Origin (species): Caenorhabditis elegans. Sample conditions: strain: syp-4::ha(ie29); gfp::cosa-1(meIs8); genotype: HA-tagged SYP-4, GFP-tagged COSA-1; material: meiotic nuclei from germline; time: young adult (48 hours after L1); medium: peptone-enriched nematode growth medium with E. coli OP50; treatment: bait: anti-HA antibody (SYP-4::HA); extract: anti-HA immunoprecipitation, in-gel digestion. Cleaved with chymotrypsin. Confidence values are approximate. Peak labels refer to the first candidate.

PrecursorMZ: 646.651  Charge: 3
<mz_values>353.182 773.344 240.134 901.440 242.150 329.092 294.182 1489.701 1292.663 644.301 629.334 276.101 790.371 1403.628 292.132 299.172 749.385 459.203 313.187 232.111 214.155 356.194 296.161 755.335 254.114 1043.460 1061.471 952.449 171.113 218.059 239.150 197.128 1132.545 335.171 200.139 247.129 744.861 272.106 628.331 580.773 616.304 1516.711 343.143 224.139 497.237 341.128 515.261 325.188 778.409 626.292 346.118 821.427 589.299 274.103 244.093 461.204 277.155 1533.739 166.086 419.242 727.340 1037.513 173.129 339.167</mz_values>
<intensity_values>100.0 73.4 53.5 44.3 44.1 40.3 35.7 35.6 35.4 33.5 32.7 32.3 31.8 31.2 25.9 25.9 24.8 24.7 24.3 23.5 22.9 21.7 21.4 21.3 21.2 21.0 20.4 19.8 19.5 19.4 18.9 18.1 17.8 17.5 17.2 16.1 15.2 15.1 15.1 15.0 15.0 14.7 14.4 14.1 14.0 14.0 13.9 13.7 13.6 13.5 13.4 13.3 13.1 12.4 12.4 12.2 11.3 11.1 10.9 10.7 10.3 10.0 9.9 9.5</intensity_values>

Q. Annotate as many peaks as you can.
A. 166.086 y1 +F, 294.182 y2 +K, 325.188 y5++ +NLQ, 778.409 y6 +E, 1037.513 y8 +C(cam)V, 644.301 b6, 773.344 b7 +E, 901.440 b8 +K, 1061.471 b9 +C(cam), 580.773 b10++ +V, 1403.628 b12 +EN, 1516.711 b13 +L, 277.155 y2-NH3, 1533.739 y13-H2O, 626.292 b6-H2O, 755.335 b7-H2O, 1043.460 b9-H2O, 616.304 a6, 356.194 int. NLQ

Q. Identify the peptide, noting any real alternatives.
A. ETREGAEKC(cam)VENLQKF
Confidence in the match: 99%
Other possibilities: n/a

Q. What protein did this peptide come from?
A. RRM domain-containing protein (sup-46, Q9XVS2), residues 94 to 109.